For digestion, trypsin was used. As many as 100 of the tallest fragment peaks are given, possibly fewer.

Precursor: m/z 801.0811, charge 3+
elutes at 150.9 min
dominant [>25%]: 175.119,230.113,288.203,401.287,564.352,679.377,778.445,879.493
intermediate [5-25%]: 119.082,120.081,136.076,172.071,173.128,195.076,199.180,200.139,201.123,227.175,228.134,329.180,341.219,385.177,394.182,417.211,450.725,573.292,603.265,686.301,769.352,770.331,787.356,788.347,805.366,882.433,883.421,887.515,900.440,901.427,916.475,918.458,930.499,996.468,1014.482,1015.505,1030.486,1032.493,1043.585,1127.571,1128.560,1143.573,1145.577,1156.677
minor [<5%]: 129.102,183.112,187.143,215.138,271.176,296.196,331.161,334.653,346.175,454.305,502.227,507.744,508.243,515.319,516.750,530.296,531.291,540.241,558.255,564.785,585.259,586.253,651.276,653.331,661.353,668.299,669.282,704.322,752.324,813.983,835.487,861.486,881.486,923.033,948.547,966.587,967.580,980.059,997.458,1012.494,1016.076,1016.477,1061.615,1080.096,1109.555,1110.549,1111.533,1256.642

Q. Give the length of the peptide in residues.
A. A total of 21 residues.

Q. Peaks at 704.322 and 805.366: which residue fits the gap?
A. The residue matching the gap of 101.044 is threonine (T), residue mass 101.048.

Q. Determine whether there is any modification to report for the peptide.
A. Yes, the following: trioxidation on C14.

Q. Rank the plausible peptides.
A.
1) TQTGNTTTINIIIC[+47.9847]TVDYLLR [fairly confident]

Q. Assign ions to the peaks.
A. 136.076 [imm. Y], 172.071 [GN internal], 173.128 [TV-CO internal], 175.119 [y1+], 183.112 [TV-H2O internal], 187.143 [TI-CO internal], 199.180 [II-CO internal], 200.139 [IN-CO internal], 201.123 [TV internal], 215.138 [TI internal], 227.175 [II internal], 228.134 [IN internal], 230.113 [b2+], 271.176 [y2-NH3+], 288.203 [y2+], 329.180 [TIN internal], 331.161 [b3+], 341.219 [INI internal], 401.287 [y3+], 454.305 [INII internal], 502.227 [b5+], 564.352 [y4+], 585.259 [b6-H2O+], 586.253 [b6-NH3+], 679.377 [y5+], 704.322 [b7+], 778.445 [y6+], 787.356 [b8-H2O+], 788.347 [b8-NH3+], 805.366 [b8+], 861.486 [y7-H2O+], 879.493 [y7+], 900.440 [b9-H2O+], 901.427 [b9-NH3+], 918.458 [b9+], 1014.482 [b10-H2O+], 1030.486 [y8+], 1032.493 [b10+], 1127.571 [b11-H2O+], 1128.560 [b11-NH3+], 1143.573 [y9+], 1145.577 [b11+], 1256.642 [y10+]